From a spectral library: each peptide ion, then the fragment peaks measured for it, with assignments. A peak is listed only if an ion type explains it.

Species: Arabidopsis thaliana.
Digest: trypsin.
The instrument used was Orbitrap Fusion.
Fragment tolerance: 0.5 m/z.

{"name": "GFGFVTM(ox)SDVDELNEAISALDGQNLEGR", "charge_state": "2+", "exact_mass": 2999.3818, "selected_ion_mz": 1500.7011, "ms2": [[214.20, 102, "y2-H2O"], [232.14, 152, "y2"], [262.22, 108, "b3"], [480.24, 135, "a5"], [581.41, 121, "a6"], [588.25, 267, "y5"], [609.45, 88, "b6"], [773.44, 545, "y7"], [871.42, 96, "y8-NH3"], [888.37, 667, "y8"], [889.47, 167, "y8 isotope"], [958.44, 172, "b9"], [1001.59, 202, "y9"], [1072.52, 299, "y10"], [1073.45, 101, "y10 isotope"], [1159.54, 999, "y11"], [1160.51, 457, "y11 isotope"], [1272.71, 243, "y12"], [1343.74, 296, "y13"], [1344.72, 131, "y13 isotope"]]}
Estimated confidence: secure

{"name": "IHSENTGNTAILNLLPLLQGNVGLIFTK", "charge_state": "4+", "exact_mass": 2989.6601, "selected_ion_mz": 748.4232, "ms2": [[251.13, 153, "b2"], [395.42, 225, "y3"], [477.98, 323, "b9 2+"], [508.44, 197, "y4"], [678.52, 377, "y6"], [682.44, 179, "b6"], [730.91, 169, "b14-H2O 2+"], [739.90, 380, "b14 2+"], [757.36, 285, "y14 2+"], [777.54, 268, "y7"], [844.98, 155, "b16 2+"], [853.42, 158, "b8"], [891.57, 143, "y8"], [937.51, 246, "b9-NH3"], [948.59, 748, "y9"], [949.65, 228, "y9 isotope"], [1025.53, 556, "b10"], [1026.51, 268, "b10 isotope"], [1059.61, 168, "y10-NH3"], [1076.63, 215, "y10"], [1138.67, 300, "b11"], [1302.81, 207, "y12"], [1399.92, 999, "y13"], [1400.88, 493, "y13 isotope"]]}
Estimated confidence: secure